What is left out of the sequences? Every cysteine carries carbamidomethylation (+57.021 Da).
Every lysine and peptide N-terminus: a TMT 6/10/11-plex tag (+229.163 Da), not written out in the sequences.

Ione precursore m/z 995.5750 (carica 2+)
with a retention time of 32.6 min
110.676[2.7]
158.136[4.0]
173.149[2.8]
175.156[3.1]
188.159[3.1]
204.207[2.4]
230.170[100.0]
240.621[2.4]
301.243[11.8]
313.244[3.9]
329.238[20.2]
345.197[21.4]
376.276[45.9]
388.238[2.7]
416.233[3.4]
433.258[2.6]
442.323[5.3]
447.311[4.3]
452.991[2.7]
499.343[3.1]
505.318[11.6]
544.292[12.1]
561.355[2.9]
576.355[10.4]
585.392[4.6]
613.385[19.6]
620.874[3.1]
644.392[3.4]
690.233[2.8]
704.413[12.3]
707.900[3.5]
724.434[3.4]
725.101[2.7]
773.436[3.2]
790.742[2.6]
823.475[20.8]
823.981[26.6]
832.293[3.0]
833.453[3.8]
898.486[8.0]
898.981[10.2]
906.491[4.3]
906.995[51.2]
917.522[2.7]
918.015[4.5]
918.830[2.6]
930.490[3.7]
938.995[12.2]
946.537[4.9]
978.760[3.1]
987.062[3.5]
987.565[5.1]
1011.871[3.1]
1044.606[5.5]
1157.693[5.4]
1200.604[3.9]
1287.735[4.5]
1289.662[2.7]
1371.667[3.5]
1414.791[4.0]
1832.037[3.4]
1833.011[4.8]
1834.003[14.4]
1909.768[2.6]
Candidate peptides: {"DAQE(me)KLEQAEK": "probable, 90%"}
Elemental formula: C78[13C]12H151N18[15N]3O28 | Error: +0.2 ppm | Backbone bonds with an ion: 9 of 10 | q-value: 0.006 | Protein match: Tropomyosin beta chain (Tpm2, P58774)
Explained peaks: 230.170 = tag ion, 345.197 = b1, 376.276 = y1, 388.238 = a2, 416.233 = b2, 505.318 = y2, 544.292 = b3, 576.355 = y3, 704.413 = y4, 707.900 = b8^2, 823.475 = y10^2, 823.981 = y10^2 M+1, 833.453 = y5, 946.537 = y6, 987.062 = precursor-NH3^2, 987.565 = precursor-NH3^2 M+1, 1044.606 = b5, 1157.693 = b6, 1414.791 = b8

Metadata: In terms of species, the sample is from Mus musculus. Proteins were digested with trypsin. Fragmentation: HCD; instrument: Q Exactive.